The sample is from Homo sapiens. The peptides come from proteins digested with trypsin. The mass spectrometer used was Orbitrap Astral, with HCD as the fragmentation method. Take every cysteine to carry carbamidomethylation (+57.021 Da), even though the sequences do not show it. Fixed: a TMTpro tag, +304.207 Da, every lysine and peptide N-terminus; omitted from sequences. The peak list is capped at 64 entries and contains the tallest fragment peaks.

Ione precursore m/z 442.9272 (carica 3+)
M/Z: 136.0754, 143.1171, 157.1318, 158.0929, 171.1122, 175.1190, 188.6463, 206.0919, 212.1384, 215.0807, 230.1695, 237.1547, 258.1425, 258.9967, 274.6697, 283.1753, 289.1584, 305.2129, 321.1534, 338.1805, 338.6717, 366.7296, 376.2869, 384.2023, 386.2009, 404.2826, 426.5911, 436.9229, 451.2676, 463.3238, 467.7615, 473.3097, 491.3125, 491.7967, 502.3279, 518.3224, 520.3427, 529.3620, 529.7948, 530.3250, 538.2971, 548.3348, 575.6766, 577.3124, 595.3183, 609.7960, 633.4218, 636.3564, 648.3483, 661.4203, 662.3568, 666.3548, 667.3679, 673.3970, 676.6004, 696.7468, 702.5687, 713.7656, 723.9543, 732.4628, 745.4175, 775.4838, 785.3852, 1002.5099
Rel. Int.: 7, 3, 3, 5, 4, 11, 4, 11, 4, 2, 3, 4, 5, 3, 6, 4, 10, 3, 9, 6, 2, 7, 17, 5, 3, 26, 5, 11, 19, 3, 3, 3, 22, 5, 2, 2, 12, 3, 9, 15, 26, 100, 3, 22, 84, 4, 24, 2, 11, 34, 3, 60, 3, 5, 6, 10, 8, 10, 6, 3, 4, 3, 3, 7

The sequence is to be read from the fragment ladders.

Charge 3+ and m/z 442.9272 put the neutral mass of the precursor at 1325.760 Da.

Take water plus a proton (19.018) as the start and read the y series from the C-terminus:
y1 175.1190: +156.1012 = R
y2 338.1805: +163.0615 = Y
y3 451.2676: +113.0871 = L/I
y4 538.2971: +87.0295 = S
y5 595.3183: +57.0212 = G
y6 666.3548: +71.0365 = A
Last y -> MH+ (whole peptide): 660.41 = an unread stretch

b-ion ladder, read starting at the N-terminus, from a single proton (1.007):
b1 404.2826: +403.2753 = V with the terminal +304.21
b2 491.3125: +87.0299 = S
b3 548.3348: +57.0223 = G
b4 661.4203: +113.0855 = L/I
b5 732.4628: +71.0425 = A

Sequence matched: VSGLAGSIYR (theoretical mass 1325.763 Da). Caveat: nothing in these steps tells L from I.

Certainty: high
Fragment ions: Imm-Y = 136.0754 | int(GL-CO) = 143.1171 | y1-NH3 = 158.0929 | int(GL) = 171.1122 | y1 = 175.1190 | int(SGL) = 258.1425 | y5-H2O 2+ = 289.1584 | intact tag = 305.2129 | y2-NH3 = 321.1534 | y2 = 338.1805 | a1 = 376.2869 | b1 = 404.2826 | parent-H2O 3+ = 436.9229 | y3 = 451.2676 | a2 = 463.3238 | b2-H2O = 473.3097 | b2 = 491.3125 | a3 = 520.3427 | b3-H2O = 530.3250 | y4 = 538.2971 | b3 = 548.3348 | y5-H2O = 577.3124 | y5 = 595.3183 | a4 = 633.4218 | y6-H2O = 648.3483 | b4 = 661.4203 | y6 = 666.3548 | b5 = 732.4628